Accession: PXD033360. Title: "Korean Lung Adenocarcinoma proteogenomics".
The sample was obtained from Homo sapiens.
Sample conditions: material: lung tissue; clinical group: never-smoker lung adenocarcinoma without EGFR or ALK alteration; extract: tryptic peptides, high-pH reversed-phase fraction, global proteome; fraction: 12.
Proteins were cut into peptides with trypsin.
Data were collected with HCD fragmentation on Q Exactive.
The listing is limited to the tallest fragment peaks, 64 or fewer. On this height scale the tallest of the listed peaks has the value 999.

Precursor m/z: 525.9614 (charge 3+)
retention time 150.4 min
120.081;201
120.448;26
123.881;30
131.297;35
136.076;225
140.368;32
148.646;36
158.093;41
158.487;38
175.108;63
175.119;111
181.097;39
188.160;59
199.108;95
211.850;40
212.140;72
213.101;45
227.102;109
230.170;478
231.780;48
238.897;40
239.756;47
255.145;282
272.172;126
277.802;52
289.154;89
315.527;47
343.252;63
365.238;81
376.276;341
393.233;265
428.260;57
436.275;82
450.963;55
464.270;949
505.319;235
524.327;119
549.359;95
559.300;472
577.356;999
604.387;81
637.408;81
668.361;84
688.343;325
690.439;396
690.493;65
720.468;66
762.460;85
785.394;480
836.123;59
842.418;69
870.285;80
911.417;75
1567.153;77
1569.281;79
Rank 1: [+229.1629]-YAILTPETWPR [99%]
Modified residues: a TMT 6/10/11-plex tag on the N-terminus | Molecular formula: C72[13C]4H115N16[15N]O19 | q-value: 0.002 | Source protein: Unconventional myosin-If (MYO1F, O00160) | Residues whose order the peaks leave open: T8-W9
Fragment ions: 175.119 y1, 272.172 y2, 559.300 y4, 688.343 y5, 785.394 y6, 393.233 b1, 464.270 b2, 577.356 b3, 690.439 b4, 158.093 y1-NH3, 255.145 y2-NH3, 365.238 a1, 436.275 a2, 549.359 a3, 181.097 internal-TP-H2O, 199.108 internal-TP, 227.102 internal-PE, 136.076 immonium Y, 230.170 tag ion